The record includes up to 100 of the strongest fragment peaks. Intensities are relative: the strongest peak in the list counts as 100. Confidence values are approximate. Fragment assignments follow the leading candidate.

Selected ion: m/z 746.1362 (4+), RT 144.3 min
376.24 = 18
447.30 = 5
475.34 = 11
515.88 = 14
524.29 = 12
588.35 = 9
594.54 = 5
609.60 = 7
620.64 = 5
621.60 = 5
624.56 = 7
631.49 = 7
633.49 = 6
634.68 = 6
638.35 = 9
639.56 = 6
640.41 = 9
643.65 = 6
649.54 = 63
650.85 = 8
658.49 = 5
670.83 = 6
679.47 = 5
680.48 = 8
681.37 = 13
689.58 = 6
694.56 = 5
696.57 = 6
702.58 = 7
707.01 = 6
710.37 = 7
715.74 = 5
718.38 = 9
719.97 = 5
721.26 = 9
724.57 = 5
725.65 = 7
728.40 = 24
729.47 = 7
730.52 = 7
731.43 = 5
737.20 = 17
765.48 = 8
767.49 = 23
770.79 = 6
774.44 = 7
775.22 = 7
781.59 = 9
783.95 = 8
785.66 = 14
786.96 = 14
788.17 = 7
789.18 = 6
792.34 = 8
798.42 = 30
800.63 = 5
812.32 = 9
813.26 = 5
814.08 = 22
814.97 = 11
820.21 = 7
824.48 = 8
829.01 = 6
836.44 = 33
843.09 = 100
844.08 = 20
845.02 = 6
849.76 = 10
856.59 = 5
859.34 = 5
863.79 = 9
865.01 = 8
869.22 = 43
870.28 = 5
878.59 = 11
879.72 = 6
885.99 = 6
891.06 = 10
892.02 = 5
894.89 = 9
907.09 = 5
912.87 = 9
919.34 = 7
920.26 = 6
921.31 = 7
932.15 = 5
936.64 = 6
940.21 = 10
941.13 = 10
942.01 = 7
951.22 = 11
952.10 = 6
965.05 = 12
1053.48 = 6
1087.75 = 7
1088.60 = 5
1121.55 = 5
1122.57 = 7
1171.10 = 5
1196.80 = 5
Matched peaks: 524.29 y4, 940.21 y8, 1053.48 y9, 649.54 y11^2, 798.42 y14^2, 912.87 y15^2, 638.35 b4, 737.20 b5, 785.66 b12^2, 843.09 b13^2, 965.05 b15^2
First choice: (tmt)-TLPPVHLVAC(nem)ALDPM(ox)LDDSVMFAR 98%
Error: +3.1 ppm | Share of listed intensity explained: 27% | Cleavages seen: 9 of 23

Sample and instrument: This one is from Mus musculus. The peptides come from proteins digested with trypsin. Instrument: LTQ Orbitrap Velos, CID. Fragment tolerance: 0.5 m/z.